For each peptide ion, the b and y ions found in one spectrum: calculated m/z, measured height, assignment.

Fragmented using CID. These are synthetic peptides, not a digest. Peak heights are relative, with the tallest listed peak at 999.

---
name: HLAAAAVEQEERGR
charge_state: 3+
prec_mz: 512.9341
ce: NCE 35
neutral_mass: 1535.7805
x: [175.119, 194.624, 251.150, 259.146, 322.187, 387.696, 388.242, 393.224, 446.238, 452.218, 464.262, 501.752, 535.299, 537.270, 572.789, 608.307, 634.367, 643.826, 646.327, 681.842, 700.368, 763.410]
abundance: [10, 20, 190, 20, 10, 40, 30, 10, 20, 20, 30, 60, 20, 20, 80, 220, 20, 999, 40, 10, 340, 10]
label: ["y1", "y3²⁺", "b2", "y4²⁺", "b3", "y6²⁺", "y3", "b4", "b9²⁺", "y7²⁺", "b5", "y8²⁺", "b6", "y9²⁺", "y10²⁺", "y11²⁺", "b7", "y12²⁺", "y5", "b13²⁺", "y13²⁺", "b8"]

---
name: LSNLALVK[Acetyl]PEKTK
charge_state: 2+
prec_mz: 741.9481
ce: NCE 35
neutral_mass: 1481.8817
x: [248.160, 315.166, 376.255, 428.250, 436.266, 441.276, 489.803, 492.808, 499.287, 505.298, 528.327, 554.324, 584.869, 602.351, 612.372, 618.372, 641.890, 668.895, 685.406, 711.440, 772.456, 871.525, 881.545, 978.598, 984.609, 1055.646, 1107.641, 1168.730, 1235.736, 1282.773, 1336.783]
abundance: [30, 130, 80, 80, 20, 40, 10, 30, 200, 30, 50, 10, 180, 959, 180, 20, 260, 50, 220, 190, 909, 999, 260, 10, 969, 819, 60, 110, 20, 30, 100]
label: ["y2", "b3", "y3", "b4", "y7²⁺", "b8²⁺", "b9²⁺", "y8²⁺", "b5", "y4", "y9²⁺", "b10²⁺", "y10²⁺", "y5", "b6", "b11²⁺", "y11²⁺", "b12²⁺", "y12²⁺", "b7", "y6", "y7", "b8", "b9", "y8", "y9", "b10", "y10", "b11", "y11", "b12"]

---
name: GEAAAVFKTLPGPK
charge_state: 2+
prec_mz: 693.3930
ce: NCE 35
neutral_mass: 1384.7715
x: [244.166, 258.108, 301.187, 329.146, 370.737, 398.240, 400.183, 444.271, 493.805, 494.777, 499.251, 511.324, 529.324, 564.842, 571.814, 600.361, 612.372, 620.340, 646.320, 664.882, 740.466, 774.414, 875.462, 887.535, 986.603, 988.546, 1057.641, 1085.599, 1128.678, 1142.620, 1199.715]
abundance: [40, 100, 70, 60, 20, 410, 110, 50, 60, 10, 100, 120, 220, 240, 10, 430, 400, 20, 70, 50, 360, 20, 80, 999, 430, 170, 210, 10, 40, 20, 20]
label: ["y2", "b3", "y3", "b4", "y7²⁺", "y4", "b5", "y8²⁺", "y9²⁺", "b10²⁺", "b6", "y5", "y10²⁺", "y11²⁺", "b12²⁺", "y12²⁺", "y6", "b13²⁺", "b7", "y13²⁺", "y7", "b8", "b9", "y8", "y9", "b10", "y10", "b11", "y11", "b12", "y12"]

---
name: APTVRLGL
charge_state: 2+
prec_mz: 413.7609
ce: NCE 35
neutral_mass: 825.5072
x: [132.102, 169.097, 189.123, 270.145, 279.192, 302.207, 329.716, 348.214, 369.213, 378.242, 458.309, 525.314, 557.377, 638.398, 658.425, 695.420, 755.477]
abundance: [20, 140, 30, 40, 20, 30, 180, 40, 90, 999, 160, 50, 160, 30, 430, 40, 20]
label: ["y1", "b2", "y2", "b3", "y5²⁺", "y3", "y6²⁺", "b7²⁺", "b4", "y7²⁺", "y4", "b5", "y5", "b6", "y6", "b7", "y7"]

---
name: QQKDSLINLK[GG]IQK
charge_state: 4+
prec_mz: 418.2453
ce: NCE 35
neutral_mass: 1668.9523
x: [147.113, 193.113, 194.631, 210.803, 248.497, 250.627, 257.124, 275.171, 294.143, 315.700, 324.206, 350.685, 361.901, 372.242, 385.219, 388.255, 390.912, 407.227, 428.242, 429.264, 464.248, 465.937, 471.952, 485.806, 500.246, 508.623, 514.638, 520.790, 542.348, 585.864, 587.278, 630.393, 641.859, 643.377, 700.362, 707.425, 743.477, 813.446, 857.520]
abundance: [270, 20, 30, 10, 10, 40, 120, 300, 20, 160, 100, 80, 110, 230, 539, 999, 80, 360, 230, 200, 180, 250, 160, 539, 100, 420, 220, 819, 200, 90, 250, 260, 110, 30, 20, 50, 40, 20, 40]
label: ["y1", "b3²⁺", "y3²⁺", "y4³⁺", "y5³⁺", "b4²⁺", "b2", "y2", "b5²⁺", "y4²⁺", "y7³⁺", "b6²⁺", "y8³⁺", "y5²⁺", "b3", "y3", "y9³⁺", "b7²⁺", "b10³⁺", "y6²⁺", "b8²⁺", "b11³⁺", "y11³⁺", "y7²⁺", "b4", "b12³⁺", "y12³⁺", "b9²⁺", "y8²⁺", "y9²⁺", "b5", "y4", "b10²⁺", "y10²⁺", "b6", "y11²⁺", "y5", "b7", "y6"]

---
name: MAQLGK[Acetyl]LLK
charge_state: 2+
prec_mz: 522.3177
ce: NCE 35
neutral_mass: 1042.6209
x: [203.085, 260.197, 331.143, 373.281, 421.279, 444.228, 456.797, 501.249, 543.386, 600.408, 671.354, 713.492, 784.439, 841.551, 897.523, 912.588]
abundance: [100, 100, 380, 140, 420, 290, 130, 50, 100, 999, 70, 659, 120, 400, 320, 150]
label: ["b2", "y2", "b3", "y3", "y7²⁺", "b4", "y8²⁺", "b5", "y4", "y5", "b6", "y6", "b7", "y7", "b8", "y8"]

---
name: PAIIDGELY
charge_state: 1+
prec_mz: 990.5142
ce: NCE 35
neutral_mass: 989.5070
x: [282.181, 295.165, 395.265, 481.229, 510.292, 567.314, 596.256, 696.356, 709.340, 809.440, 822.424]
abundance: [40, 10, 140, 10, 460, 40, 50, 919, 100, 999, 40]
label: ["b3", "y2", "b4", "y4", "b5", "b6", "y5", "b7", "y6", "b8", "y7"]